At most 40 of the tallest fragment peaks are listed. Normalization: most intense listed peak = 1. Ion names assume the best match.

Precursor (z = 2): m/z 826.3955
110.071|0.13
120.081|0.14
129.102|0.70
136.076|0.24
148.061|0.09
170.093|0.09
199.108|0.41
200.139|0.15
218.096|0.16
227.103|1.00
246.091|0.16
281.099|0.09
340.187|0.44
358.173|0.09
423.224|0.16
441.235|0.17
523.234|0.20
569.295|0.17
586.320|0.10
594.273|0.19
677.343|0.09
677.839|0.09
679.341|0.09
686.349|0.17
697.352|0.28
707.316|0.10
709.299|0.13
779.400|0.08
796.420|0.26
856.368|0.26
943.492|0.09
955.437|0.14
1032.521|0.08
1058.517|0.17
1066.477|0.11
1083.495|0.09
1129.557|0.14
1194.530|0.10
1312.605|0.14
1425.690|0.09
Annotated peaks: {"281.099": "y2 +MM", "523.234": "y4 +KN", "594.273": "y5 +A", "709.299": "y6 +D", "856.368": "y7 +F", "955.437": "y8 +V", "1083.495": "y9 +Q", "1312.605": "y11 +TQ", "1425.690": "y12 +L", "227.103": "b2 +PE", "340.187": "b3 +L", "441.235": "b4 +T", "569.295": "b5 +Q", "697.352": "b6 +Q", "796.420": "b7 +V", "943.492": "b8 +F", "1058.517": "b9 +D", "1129.557": "b10 +A", "686.349": "b12++ +KN", "1066.477": "y9-NH3", "1194.530": "y10-NH3", "423.224": "b4-H2O", "679.341": "b6-H2O", "779.400": "b7-NH3", "677.343": "b12-H2O++", "677.839": "b12-NH3++", "199.108": "a2", "200.139": "internal AK", "218.096": "internal NM-CO", "246.091": "internal NM", "358.173": "internal TQQ", "120.081": "Imm-F"}
Suggested sequence: PELTQQVFDAKNMM
Reliability: confident
Backbone bonds with an ion: 10 of 13
Order not shown by the fragments: P1-E2, K11-N12

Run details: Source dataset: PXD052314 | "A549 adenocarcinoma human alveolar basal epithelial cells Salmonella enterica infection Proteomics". Species in the dataset: Escherichia coli and Homo sapiens. The sample: strain: A549; material: cells. Peptides analyzed as is, no protease digest. Instrument used: Orbitrap Exploris 480. Fragmentation used: HCD.